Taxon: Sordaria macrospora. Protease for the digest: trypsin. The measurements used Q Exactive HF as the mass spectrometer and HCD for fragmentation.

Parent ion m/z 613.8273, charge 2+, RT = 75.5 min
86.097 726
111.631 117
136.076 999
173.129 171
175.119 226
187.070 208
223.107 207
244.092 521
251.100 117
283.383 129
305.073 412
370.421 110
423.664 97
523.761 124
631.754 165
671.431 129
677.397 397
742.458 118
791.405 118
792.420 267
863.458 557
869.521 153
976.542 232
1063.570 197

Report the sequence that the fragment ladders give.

The precursor ion (m/z 613.8273, charge 2+) has a neutral mass of 1225.640 Da.

From a start of water plus a proton (19.018), the y ions read from the C-terminal end:
y1 175.119: +156.101 = R
y? 677.397: +502.278 = a gap, not read here
y? 792.420: +115.023 = D
y? 863.458: +71.038 = A
y? 976.542: +113.084 = L/I
y? 1063.570: +87.028 = S
Spacing between the final y ion and MH+: 163.08 = Y

Together the steps give YSLAD<502.278>R, with each open stretch written as its mass. L stands for leucine or isoleucine, which have the same mass.

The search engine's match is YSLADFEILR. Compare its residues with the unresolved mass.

Gap 502.278 -> FEIL (502.279)
Total: 1225.634 Da calculated, 1225.640 Da from the precursor.

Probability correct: 0.99
Peak identities: 136.076 imm Y, 86.097 imm L/I, 863.458 y7, 677.397 y5, 792.420 y6, 976.542 y8, 175.119 y1, 187.070 internal AD, 223.107 a2, 1063.570 y9, 251.100 b2